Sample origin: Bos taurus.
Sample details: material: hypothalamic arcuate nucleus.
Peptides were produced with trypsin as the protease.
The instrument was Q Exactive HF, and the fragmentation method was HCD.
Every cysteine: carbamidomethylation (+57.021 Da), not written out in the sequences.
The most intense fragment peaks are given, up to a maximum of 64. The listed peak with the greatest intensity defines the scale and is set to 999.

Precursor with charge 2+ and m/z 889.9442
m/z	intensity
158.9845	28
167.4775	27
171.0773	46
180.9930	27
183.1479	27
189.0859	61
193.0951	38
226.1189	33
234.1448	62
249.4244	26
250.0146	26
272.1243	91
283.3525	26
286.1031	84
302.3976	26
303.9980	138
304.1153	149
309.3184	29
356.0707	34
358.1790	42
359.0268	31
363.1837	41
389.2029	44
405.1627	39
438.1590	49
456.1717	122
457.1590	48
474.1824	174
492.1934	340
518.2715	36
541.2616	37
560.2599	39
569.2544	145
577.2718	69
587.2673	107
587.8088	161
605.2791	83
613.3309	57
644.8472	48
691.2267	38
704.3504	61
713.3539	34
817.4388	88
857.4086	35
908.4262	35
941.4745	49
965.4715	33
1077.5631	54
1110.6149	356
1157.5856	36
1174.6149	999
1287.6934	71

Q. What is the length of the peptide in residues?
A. Length: 16 residues.

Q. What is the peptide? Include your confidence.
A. STTSDIPLM[+15.9949]LNQVESK (99%)

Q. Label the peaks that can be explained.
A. 171.0773 b2-18, 189.0859 b2, 234.1448 y2, 272.1243 b3-18, 286.1031 internal-TSD-18, 304.1153 internal-TSD, 358.1790 internal-PLM[+15.9949], 363.1837 y3, 405.1627 internal-TTSD, 474.1824 b5-18, 492.1934 b5, 587.2673 b6-18, 587.8088 y10(2+), 605.2791 b6, 704.3504 y6, 817.4388 y7, 1077.5631 y9, 1110.6149 y10-64, 1157.5856 y10-17, 1174.6149 y10, 1287.6934 y11